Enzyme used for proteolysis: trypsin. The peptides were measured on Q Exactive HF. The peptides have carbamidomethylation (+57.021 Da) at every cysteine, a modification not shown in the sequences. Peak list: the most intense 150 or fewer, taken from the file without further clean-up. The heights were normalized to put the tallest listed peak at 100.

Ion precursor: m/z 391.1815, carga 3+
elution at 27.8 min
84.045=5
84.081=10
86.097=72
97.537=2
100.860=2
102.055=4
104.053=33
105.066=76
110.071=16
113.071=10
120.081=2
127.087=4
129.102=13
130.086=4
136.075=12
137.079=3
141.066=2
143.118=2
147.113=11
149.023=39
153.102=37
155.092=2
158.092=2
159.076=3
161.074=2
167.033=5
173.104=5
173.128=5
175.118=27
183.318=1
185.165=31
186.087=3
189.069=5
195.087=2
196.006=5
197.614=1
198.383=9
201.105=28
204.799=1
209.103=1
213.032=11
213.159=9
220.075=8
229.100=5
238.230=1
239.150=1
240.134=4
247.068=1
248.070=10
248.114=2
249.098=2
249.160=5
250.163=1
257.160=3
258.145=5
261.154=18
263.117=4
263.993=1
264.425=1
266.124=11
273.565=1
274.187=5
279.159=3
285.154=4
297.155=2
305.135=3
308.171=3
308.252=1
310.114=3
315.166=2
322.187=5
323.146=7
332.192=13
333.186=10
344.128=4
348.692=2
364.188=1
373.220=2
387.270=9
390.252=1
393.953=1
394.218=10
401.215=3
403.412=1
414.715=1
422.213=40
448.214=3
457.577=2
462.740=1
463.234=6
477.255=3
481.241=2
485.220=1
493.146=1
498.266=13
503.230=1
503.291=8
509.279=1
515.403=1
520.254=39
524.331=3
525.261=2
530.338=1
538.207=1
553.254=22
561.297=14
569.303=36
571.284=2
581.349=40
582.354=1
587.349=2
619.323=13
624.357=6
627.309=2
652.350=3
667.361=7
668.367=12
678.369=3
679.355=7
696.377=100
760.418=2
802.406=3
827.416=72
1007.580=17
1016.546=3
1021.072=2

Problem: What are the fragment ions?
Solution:
  175.118 y1 +R
  274.187 y2 +V
  387.270 y3 +I
  524.331 y4 +H
  581.349 y5 +G
  696.377 y6 +N[Deamidated]
  348.692 y6++
  827.416 y7 +M
  462.740 y8++ +P
  248.070 b2 +SC
  158.092 y1-NH3
  257.160 y2-NH3
  679.355 y6-NH3
  220.075 a2
  308.171 int GHI
  310.114 int N[Deamidated]GH
  344.128 int PMN[Deamidated]
  538.207 int PMN[Deamidated]GH
  86.097 immonium L/I
  104.053 immonium M
  110.071 immonium H
  582.354 y5 isotope

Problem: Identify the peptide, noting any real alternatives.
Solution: SCPMN[Deamidated]GHIVR
Certainty: 0.99
Next best: n/a